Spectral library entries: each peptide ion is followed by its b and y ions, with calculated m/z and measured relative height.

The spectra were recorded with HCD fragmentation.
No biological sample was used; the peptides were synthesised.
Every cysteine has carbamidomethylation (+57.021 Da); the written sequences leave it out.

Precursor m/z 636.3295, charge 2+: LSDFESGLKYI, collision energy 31
> mz:132.102 | i:23.1 | ion:y1
> mz:201.123 | i:73.8 | ion:b2
> mz:295.165 | i:55.3 | ion:y2
> mz:316.150 | i:66.2 | ion:b3
> mz:423.260 | i:100.0 | ion:y3
> mz:680.398 | i:59.6 | ion:y6
> mz:809.440 | i:46.7 | ion:y7
> mz:956.509 | i:31.7 | ion:y8
> mz:1071.536 | i:53.5 | ion:y9
> mz:1158.568 | i:90.9 | ion:y10

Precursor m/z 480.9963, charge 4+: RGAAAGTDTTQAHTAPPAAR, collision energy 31
> mz:175.119 | i:10.2 | ion:y1
> mz:214.124 | i:5.2 | ion:b5++
> mz:214.130 | i:5.2 | ion:b2
> mz:242.635 | i:7.2 | ion:b6++
> mz:256.153 | i:43.9 | ion:y5++
> mz:285.167 | i:9.6 | ion:b3
> mz:293.159 | i:4.2 | ion:b7++
> mz:317.193 | i:3.9 | ion:y3
> mz:356.204 | i:77.8 | ion:b4
> mz:410.725 | i:17.2 | ion:y8++
> mz:414.246 | i:35.2 | ion:y4
> mz:427.241 | i:69.8 | ion:b5
> mz:446.243 | i:11.0 | ion:y9++
> mz:484.263 | i:85.6 | ion:b6
> mz:510.273 | i:13.6 | ion:y10++
> mz:511.299 | i:100.0 | ion:y5
> mz:560.797 | i:49.9 | ion:y11++
> mz:582.336 | i:35.4 | ion:y6
> mz:585.310 | i:18.1 | ion:b7
> mz:611.320 | i:56.1 | ion:y12++
> mz:668.834 | i:55.8 | ion:y13++
> mz:670.321 | i:7.9 | ion:b14++
> mz:683.383 | i:39.1 | ion:y7
> mz:700.337 | i:19.9 | ion:b8
> mz:719.358 | i:7.0 | ion:y14++
> mz:747.868 | i:8.0 | ion:y15++
> mz:783.387 | i:6.6 | ion:y16++
> mz:820.442 | i:15.9 | ion:y8
> mz:891.480 | i:8.8 | ion:y9

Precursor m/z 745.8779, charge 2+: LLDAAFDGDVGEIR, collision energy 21
> mz:175.119 | i:1.1 | ion:y1
> mz:227.175 | i:4.5 | ion:b2
> mz:342.202 | i:4.5 | ion:b3
> mz:413.239 | i:3.0 | ion:b4
> mz:474.267 | i:1.9 | ion:y4
> mz:484.277 | i:4.6 | ion:b5
> mz:631.345 | i:3.8 | ion:b6
> mz:632.794 | i:2.9 | ion:y12++
> mz:745.384 | i:54.9 | ion:y7
> mz:746.372 | i:100.0 | ion:b7
> mz:860.411 | i:7.7 | ion:y8
> mz:1007.479 | i:14.4 | ion:y9
> mz:1078.516 | i:5.6 | ion:y10
> mz:1149.553 | i:2.9 | ion:y11
> mz:1264.580 | i:6.5 | ion:y12

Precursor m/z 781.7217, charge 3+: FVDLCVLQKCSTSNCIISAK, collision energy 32
> mz:147.113 | i:21.8 | ion:y1
> mz:218.150 | i:18.6 | ion:y2
> mz:247.144 | i:71.4 | ion:b2
> mz:305.182 | i:65.9 | ion:y3
> mz:362.171 | i:93.0 | ion:b3
> mz:418.266 | i:35.4 | ion:y4
> mz:475.255 | i:7.3 | ion:b4
> mz:531.350 | i:6.6 | ion:y5
> mz:684.834 | i:30.5 | ion:y12++
> mz:691.381 | i:17.7 | ion:y6
> mz:734.354 | i:5.5 | ion:b6
> mz:748.863 | i:14.4 | ion:y13++
> mz:805.405 | i:47.7 | ion:y14++
> mz:805.424 | i:47.7 | ion:y7
> mz:854.940 | i:26.2 | ion:y15++
> mz:892.456 | i:40.9 | ion:y8
> mz:934.955 | i:55.5 | ion:y16++
> mz:991.497 | i:25.9 | ion:y17++
> mz:993.503 | i:29.9 | ion:y9
> mz:1049.010 | i:100.0 | ion:y18++
> mz:1080.535 | i:31.9 | ion:y10
> mz:1098.545 | i:7.1 | ion:y19++
> mz:1240.566 | i:36.4 | ion:y11
> mz:1368.661 | i:16.7 | ion:y12

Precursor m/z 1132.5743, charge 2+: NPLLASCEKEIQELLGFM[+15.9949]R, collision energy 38
> mz:175.119 | i:16.8 | ion:y1
> mz:212.103 | i:50.9 | ion:b2
> mz:325.187 | i:100.0 | ion:b3
> mz:438.271 | i:24.4 | ion:b4
> mz:509.308 | i:10.9 | ion:b5
> mz:526.244 | i:8.8 | ion:y4
> mz:1142.551 | i:5.8 | ion:b10
> mz:1251.640 | i:5.3 | ion:y10

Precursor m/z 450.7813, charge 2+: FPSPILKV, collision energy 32
> mz:118.086 | i:14.0 | ion:y1
> mz:245.128 | i:38.4 | ion:b2
> mz:246.181 | i:50.1 | ion:y2
> mz:285.205 | i:39.3 | ion:y5++
> mz:328.721 | i:4.5 | ion:y6++
> mz:332.160 | i:16.8 | ion:b3
> mz:359.265 | i:37.1 | ion:y3
> mz:377.247 | i:60.5 | ion:y7++
> mz:429.213 | i:4.1 | ion:b4
> mz:472.349 | i:8.6 | ion:y4
> mz:542.297 | i:13.1 | ion:b5
> mz:569.402 | i:100.0 | ion:y5
> mz:655.381 | i:7.5 | ion:b6
> mz:656.434 | i:55.0 | ion:y6
> mz:753.487 | i:36.6 | ion:y7
> mz:783.476 | i:2.9 | ion:b7

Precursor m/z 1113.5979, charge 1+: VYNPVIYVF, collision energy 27
> mz:263.139 | i:24.7 | ion:b2
> mz:265.155 | i:5.6 | ion:y2
> mz:377.182 | i:82.1 | ion:b3
> mz:474.235 | i:68.3 | ion:b4
> mz:573.303 | i:92.1 | ion:b5
> mz:686.387 | i:100.0 | ion:b6
> mz:737.423 | i:30.4 | ion:y6
> mz:849.451 | i:61.0 | ion:b7
> mz:948.519 | i:20.6 | ion:b8

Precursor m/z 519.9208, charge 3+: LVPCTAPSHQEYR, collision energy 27
> mz:175.119 | i:1.9 | ion:y1
> mz:213.160 | i:17.2 | ion:b2
> mz:338.182 | i:6.8 | ion:y2
> mz:366.675 | i:3.1 | ion:y5++
> mz:410.191 | i:0.5 | ion:y6++
> mz:458.717 | i:10.1 | ion:y7++
> mz:467.225 | i:2.1 | ion:y3
> mz:494.236 | i:3.3 | ion:y8++
> mz:544.760 | i:14.8 | ion:y9++
> mz:595.283 | i:7.9 | ion:y4
> mz:624.775 | i:19.1 | ion:y10++
> mz:673.301 | i:100.0 | ion:y11++
> mz:732.342 | i:1.7 | ion:y5
> mz:819.374 | i:1.8 | ion:y6
> mz:916.427 | i:18.4 | ion:y7
> mz:987.464 | i:4.7 | ion:y8
> mz:1088.512 | i:7.2 | ion:y9

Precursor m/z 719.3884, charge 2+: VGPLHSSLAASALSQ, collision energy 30
> mz:147.076 | i:44.3 | ion:y1
> mz:157.097 | i:0.6 | ion:b2
> mz:234.108 | i:100.0 | ion:y2
> mz:254.150 | i:1.8 | ion:b3
> mz:347.193 | i:11.4 | ion:y3
> mz:367.234 | i:0.4 | ion:b4
> mz:396.224 | i:0.9 | ion:b8++
> mz:418.230 | i:3.7 | ion:y4
> mz:431.743 | i:4.6 | ion:b9++
> mz:467.261 | i:8.1 | ion:b10++
> mz:504.293 | i:7.4 | ion:b5
> mz:505.262 | i:3.5 | ion:y5
> mz:510.777 | i:13.4 | ion:b11++
> mz:546.296 | i:10.8 | ion:b12++
> mz:576.299 | i:1.8 | ion:y6
> mz:591.325 | i:3.8 | ion:b6
> mz:602.838 | i:3.0 | ion:b13++
> mz:646.354 | i:6.8 | ion:b14++
> mz:647.336 | i:0.8 | ion:y7
> mz:678.357 | i:2.9 | ion:b7
> mz:760.420 | i:0.3 | ion:y8
> mz:791.441 | i:9.5 | ion:b8
> mz:862.478 | i:15.8 | ion:b9
> mz:933.515 | i:19.4 | ion:b10
> mz:1020.547 | i:11.6 | ion:b11
> mz:1071.543 | i:0.4 | ion:y11
> mz:1091.584 | i:27.2 | ion:b12
> mz:1204.668 | i:27.2 | ion:b13
> mz:1291.700 | i:7.5 | ion:b14

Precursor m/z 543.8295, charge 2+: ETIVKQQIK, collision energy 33
> mz:147.113 | i:39.6 | ion:y1
> mz:231.098 | i:31.7 | ion:b2
> mz:260.197 | i:14.2 | ion:y2
> mz:322.708 | i:5.1 | ion:y5++
> mz:344.182 | i:18.4 | ion:b3
> mz:372.242 | i:22.4 | ion:y6++
> mz:388.255 | i:14.0 | ion:y3
> mz:428.784 | i:26.6 | ion:y7++
> mz:443.250 | i:6.4 | ion:b4
> mz:479.308 | i:24.9 | ion:y8++
> mz:516.314 | i:36.0 | ion:y4
> mz:571.345 | i:2.4 | ion:b5
> mz:644.409 | i:96.4 | ion:y5
> mz:699.404 | i:6.1 | ion:b6
> mz:743.477 | i:100.0 | ion:y6
> mz:827.462 | i:11.1 | ion:b7
> mz:856.561 | i:39.2 | ion:y7
> mz:940.546 | i:4.0 | ion:b8
> mz:957.609 | i:3.9 | ion:y8

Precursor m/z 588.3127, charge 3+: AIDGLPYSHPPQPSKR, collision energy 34
> mz:175.119 | i:16.1 | ion:y1
> mz:185.128 | i:16.8 | ion:b2
> mz:300.155 | i:6.8 | ion:b3
> mz:356.709 | i:1.8 | ion:y6++
> mz:357.177 | i:22.6 | ion:b4
> mz:405.235 | i:18.8 | ion:y7++
> mz:470.261 | i:2.4 | ion:b5
> mz:473.764 | i:9.3 | ion:y8++
> mz:487.299 | i:8.3 | ion:y4
> mz:517.281 | i:5.6 | ion:y9++
> mz:598.812 | i:4.9 | ion:y10++
> mz:615.357 | i:1.3 | ion:y5
> mz:638.820 | i:3.2 | ion:b12++
> mz:647.339 | i:60.5 | ion:y11++
> mz:687.346 | i:1.2 | ion:b13++
> mz:703.881 | i:2.3 | ion:y12++
> mz:712.410 | i:14.1 | ion:y6
> mz:732.391 | i:8.2 | ion:y13++
> mz:789.905 | i:19.9 | ion:y14++
> mz:809.463 | i:100.0 | ion:y7
> mz:946.522 | i:8.1 | ion:y8
> mz:1033.554 | i:5.9 | ion:y9
> mz:1196.617 | i:3.8 | ion:y10
> mz:1293.670 | i:4.8 | ion:y11

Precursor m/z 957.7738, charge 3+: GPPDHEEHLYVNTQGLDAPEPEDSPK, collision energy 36
> mz:147.113 | i:4.4 | ion:y1
> mz:155.081 | i:16.0 | ion:b2
> mz:244.166 | i:20.7 | ion:y2
> mz:252.134 | i:1.6 | ion:b3
> mz:331.198 | i:20.9 | ion:y3
> mz:446.225 | i:12.3 | ion:y4
> mz:449.711 | i:1.4 | ion:y8++
> mz:450.186 | i:25.8 | ion:b8++
> mz:504.220 | i:2.5 | ion:b5
> mz:506.728 | i:33.4 | ion:b9++
> mz:575.267 | i:5.5 | ion:y5
> mz:588.259 | i:23.9 | ion:b10++
> mz:633.263 | i:7.6 | ion:b6
> mz:637.794 | i:11.2 | ion:b11++
> mz:672.320 | i:100.0 | ion:y6
> mz:694.815 | i:8.5 | ion:b12++
> mz:762.305 | i:10.6 | ion:b7
> mz:801.362 | i:6.4 | ion:y7
> mz:809.368 | i:5.9 | ion:b14++
> mz:837.879 | i:1.6 | ion:b15++
> mz:898.415 | i:58.3 | ion:y8
> mz:899.364 | i:29.1 | ion:b8
> mz:969.452 | i:30.8 | ion:y9
> mz:1012.448 | i:21.6 | ion:b9
> mz:1084.479 | i:17.7 | ion:y10
> mz:1175.512 | i:16.2 | ion:b10
> mz:1197.563 | i:4.6 | ion:y11
> mz:1254.585 | i:13.6 | ion:y12
> mz:1274.580 | i:12.7 | ion:b11
> mz:1388.623 | i:4.8 | ion:b12
> mz:1597.734 | i:1.7 | ion:y15

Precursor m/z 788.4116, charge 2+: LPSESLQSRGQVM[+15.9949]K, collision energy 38
> mz:147.113 | i:42.7 | ion:y1
> mz:211.144 | i:68.8 | ion:b2
> mz:294.148 | i:100.0 | ion:y2
> mz:298.176 | i:23.0 | ion:b3
> mz:393.217 | i:25.0 | ion:y3
> mz:427.219 | i:38.8 | ion:b4
> mz:514.251 | i:28.7 | ion:b5
> mz:575.306 | i:20.8 | ion:y10++
> mz:578.297 | i:21.5 | ion:y5
> mz:592.307 | i:18.9 | ion:b11++
> mz:627.335 | i:14.3 | ion:b6
> mz:639.827 | i:13.9 | ion:y11++
> mz:683.343 | i:26.9 | ion:y12++
> mz:731.870 | i:93.7 | ion:y13++
> mz:821.430 | i:41.1 | ion:y7
> mz:949.488 | i:53.5 | ion:y8
> mz:1062.572 | i:25.8 | ion:y9
> mz:1149.604 | i:52.4 | ion:y10
> mz:1183.607 | i:41.3 | ion:b11
> mz:1278.647 | i:17.4 | ion:y11
> mz:1282.675 | i:30.6 | ion:b12
> mz:1365.679 | i:84.3 | ion:y12

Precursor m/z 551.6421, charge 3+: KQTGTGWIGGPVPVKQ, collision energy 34
> mz:147.076 | i:53.4 | ion:y1
> mz:236.150 | i:18.9 | ion:y4++
> mz:257.161 | i:5.9 | ion:b2
> mz:275.171 | i:42.0 | ion:y2
> mz:334.211 | i:9.9 | ion:y6++
> mz:358.208 | i:5.1 | ion:b3
> mz:362.721 | i:3.5 | ion:y7++
> mz:374.240 | i:3.5 | ion:y3
> mz:380.193 | i:10.0 | ion:b7++
> mz:471.293 | i:100.0 | ion:y4
> mz:516.278 | i:7.0 | ion:b5
> mz:570.361 | i:5.3 | ion:y5
> mz:573.299 | i:25.3 | ion:b6
> mz:648.359 | i:8.2 | ion:y13++
> mz:667.414 | i:15.5 | ion:y6
> mz:724.435 | i:13.9 | ion:y7
> mz:759.378 | i:71.4 | ion:b7
> mz:781.457 | i:59.1 | ion:y8
> mz:872.462 | i:10.3 | ion:b8
> mz:929.484 | i:4.4 | ion:b9
> mz:986.505 | i:10.5 | ion:b10